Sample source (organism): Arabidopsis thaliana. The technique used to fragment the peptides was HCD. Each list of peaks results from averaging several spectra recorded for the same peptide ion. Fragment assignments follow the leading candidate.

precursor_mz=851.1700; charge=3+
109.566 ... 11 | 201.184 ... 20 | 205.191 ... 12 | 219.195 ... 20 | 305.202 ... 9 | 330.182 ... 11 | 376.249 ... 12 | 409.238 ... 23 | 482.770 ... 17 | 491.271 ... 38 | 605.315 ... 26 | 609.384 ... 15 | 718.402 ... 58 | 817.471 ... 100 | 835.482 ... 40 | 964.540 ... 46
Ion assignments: 376.249 = b1, 409.238 = y5-H2O²⁺, 491.271 = b2, 605.315 = b3, 609.384 = y3, 718.402 = b4, 817.471 = b5, 835.482 = y5, 964.540 = b6
Putative peptide: [iTRAQ8plex]-AN[Deamidated]NLVFLSGVLGLIPETGK[iTRAQ8plex]
Reliability: 0.80
Could also be: [iTRAQ8plex]-ANN[Deamidated]LVFLSGVLGLIPETGK[iTRAQ8plex] - 0.10
Positional isomers that this scan does not fully resolve.